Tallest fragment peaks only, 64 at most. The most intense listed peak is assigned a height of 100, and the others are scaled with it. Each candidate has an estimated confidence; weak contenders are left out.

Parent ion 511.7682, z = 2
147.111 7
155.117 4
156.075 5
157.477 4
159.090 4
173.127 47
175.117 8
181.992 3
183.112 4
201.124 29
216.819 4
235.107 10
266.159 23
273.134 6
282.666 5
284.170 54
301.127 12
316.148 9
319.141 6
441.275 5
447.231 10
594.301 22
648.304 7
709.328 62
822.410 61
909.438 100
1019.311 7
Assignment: LSLDFYHK
Confidence: 99%
Alternatives: none close
Modified residues: none; Calculated monoisotopic mass: 1021.5233 Da; Matched intensity: 86%; Cleavages seen: 7 of 7; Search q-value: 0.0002; Measured neutral mass: 1021.522 Da; Residues whose order the peaks leave open: none
Fragment ions:
ion	m/z
y_1	147.11
y_2	284.17
y_3	447.23
y_4	594.30
y_5	709.33
y_6	822.41
y_7	909.44
b_2	201.12
y_2-H2O	266.16
b_2-H2O	183.11
a_2	173.13
int. YH-CO	273.13
int. YH	301.13
int. SLD	316.15

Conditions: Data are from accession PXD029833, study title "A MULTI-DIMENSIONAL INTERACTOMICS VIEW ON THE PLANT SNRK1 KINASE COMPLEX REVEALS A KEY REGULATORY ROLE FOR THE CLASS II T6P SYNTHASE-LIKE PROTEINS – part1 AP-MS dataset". Origin (species): Arabidopsis thaliana. The proteins were cleaved with trypsin.